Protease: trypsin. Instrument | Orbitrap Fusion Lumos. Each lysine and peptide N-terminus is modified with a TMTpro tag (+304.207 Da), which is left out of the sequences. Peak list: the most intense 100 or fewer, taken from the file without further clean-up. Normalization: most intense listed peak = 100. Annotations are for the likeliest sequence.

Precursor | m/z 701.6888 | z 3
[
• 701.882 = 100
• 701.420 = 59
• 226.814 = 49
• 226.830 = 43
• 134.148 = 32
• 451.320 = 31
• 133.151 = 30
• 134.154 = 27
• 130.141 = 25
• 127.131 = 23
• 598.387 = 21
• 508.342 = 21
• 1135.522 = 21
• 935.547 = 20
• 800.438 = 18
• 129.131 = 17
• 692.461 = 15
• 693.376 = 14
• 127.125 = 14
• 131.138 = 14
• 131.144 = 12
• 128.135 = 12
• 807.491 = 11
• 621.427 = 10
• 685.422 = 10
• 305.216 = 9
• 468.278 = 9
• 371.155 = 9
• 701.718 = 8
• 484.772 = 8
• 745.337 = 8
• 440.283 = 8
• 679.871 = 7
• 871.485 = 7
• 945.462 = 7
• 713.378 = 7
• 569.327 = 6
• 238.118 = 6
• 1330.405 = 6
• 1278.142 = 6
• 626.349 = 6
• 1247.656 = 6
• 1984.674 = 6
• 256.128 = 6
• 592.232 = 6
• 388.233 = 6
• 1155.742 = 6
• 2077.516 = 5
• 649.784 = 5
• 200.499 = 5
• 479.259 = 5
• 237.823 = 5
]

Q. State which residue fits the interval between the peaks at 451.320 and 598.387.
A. That is a gap of 147.067, so it matches phenylalanine (F) (residue mass 147.068).

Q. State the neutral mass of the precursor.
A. By the relation M = (m/z − 1.00728) × 3, M is 2102.045 Da.

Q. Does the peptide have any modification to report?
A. Yes, as follows: deamidation on N11.

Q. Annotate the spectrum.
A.
451.320  y1+
598.387  y2+
685.422  y3+
871.485  y5+
484.772  y6++
468.278  b1+
569.327  b2+
626.349  b3+
713.378  b4+
1135.522  b8+
945.462  b6-H2O+
440.283  a1+
371.155  int. PAN(deam)S
305.216  cleaved tag
127.125  reporter
127.131  reporter
128.135  reporter
129.131  reporter
130.141  reporter
131.138  reporter
131.144  reporter
133.151  reporter
134.148  reporter
134.154  reporter

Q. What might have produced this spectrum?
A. {"YTGSSYGDPAN(deam)SFK": 0.99}

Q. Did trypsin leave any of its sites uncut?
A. Zero.